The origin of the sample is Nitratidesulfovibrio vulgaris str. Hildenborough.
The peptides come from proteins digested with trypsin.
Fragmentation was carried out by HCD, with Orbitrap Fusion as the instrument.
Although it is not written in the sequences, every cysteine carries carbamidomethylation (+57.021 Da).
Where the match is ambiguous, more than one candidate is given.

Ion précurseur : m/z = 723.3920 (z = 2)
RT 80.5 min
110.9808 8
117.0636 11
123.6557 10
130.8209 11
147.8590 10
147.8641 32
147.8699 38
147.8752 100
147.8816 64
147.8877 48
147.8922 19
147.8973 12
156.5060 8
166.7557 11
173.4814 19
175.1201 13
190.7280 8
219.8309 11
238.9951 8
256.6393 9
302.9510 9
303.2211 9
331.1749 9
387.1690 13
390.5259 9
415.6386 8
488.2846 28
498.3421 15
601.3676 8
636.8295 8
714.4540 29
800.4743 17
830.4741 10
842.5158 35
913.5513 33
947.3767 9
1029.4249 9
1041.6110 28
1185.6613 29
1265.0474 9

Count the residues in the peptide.
Peptide length = 12 residues.

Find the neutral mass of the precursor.
1444.769 Da = 2 × (m/z − 1.00728).

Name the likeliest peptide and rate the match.
EFQQAQLIAELR
ID confidence: 99%

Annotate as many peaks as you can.
  175.1201 y1
  488.2846 y4
  601.3676 y5
  714.4540 y6
  842.5158 y7
  913.5513 y8
  1041.6110 y9
  387.1690 b3-H2O

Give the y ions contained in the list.
y1, y4, y5, y6, y7, y8 and y9.